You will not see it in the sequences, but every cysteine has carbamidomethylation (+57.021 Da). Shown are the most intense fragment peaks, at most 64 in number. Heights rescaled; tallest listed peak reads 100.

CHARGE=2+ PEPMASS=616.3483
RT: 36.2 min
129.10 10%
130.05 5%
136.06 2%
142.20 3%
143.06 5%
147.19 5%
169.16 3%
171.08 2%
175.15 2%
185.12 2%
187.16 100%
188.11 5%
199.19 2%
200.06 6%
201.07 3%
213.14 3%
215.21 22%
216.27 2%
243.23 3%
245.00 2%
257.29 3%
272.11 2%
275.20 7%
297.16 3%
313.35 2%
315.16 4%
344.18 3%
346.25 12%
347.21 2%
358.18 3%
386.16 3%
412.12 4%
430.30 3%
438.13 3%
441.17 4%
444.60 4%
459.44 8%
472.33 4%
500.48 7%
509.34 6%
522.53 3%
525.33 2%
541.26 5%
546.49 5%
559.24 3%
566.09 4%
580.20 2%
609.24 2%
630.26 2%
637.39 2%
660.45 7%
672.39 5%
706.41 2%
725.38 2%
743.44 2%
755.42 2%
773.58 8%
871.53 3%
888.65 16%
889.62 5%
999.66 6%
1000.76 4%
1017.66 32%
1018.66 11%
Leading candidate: TLEDLNSIAKK, 99%
Modifications: none
Calculated mass: 1230.6820 Da
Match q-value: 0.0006
Protein: Peptide hydrolase (FOXG_02417, A0A0J9UEX1)
Measured neutral mass: 1230.682 Da
Order taken from the database: T1-L2
Matched peaks: y1-H2O 129.10, y1 147.19, a2 187.16, b2 215.21, y2-H2O 257.29, y2 275.20, b3 344.18, y3 346.25, y4 459.44, y9++ 509.34, y5 546.49, y6 660.45, b7-H2O 755.42, y7 773.58, y8-NH3 871.53, y8 888.65, y8 isotope 889.62, y9-H2O 999.66, y9-H2O isotope 1000.76, y9 1017.66, y9 isotope 1018.66

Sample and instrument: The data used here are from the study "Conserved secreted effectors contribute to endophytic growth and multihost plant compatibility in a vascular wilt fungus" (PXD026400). This sample is of Fusarium oxysporum f. sp. lycopersici 4287 origin. The study looks for fungal effectors (Early Root Compatibility effectors) that Fusarium oxysporum secretes during early growth on host and non-host plant roots. Secreted proteins were profiled by LC-MS/MS from apoplastic fluid of infected tomato roots or from fungal culture filtrate. Only one run, likely a culture filtrate sample, is included here. The sample: strain: 4287; extract: secreted proteins, 3 kDa cutoff concentrate, in-gel trypsin digest. Digestion protease: trypsin. Which instrument? LTQ Orbitrap Elite. MS2 resolution: low (0.5 m/z tolerance).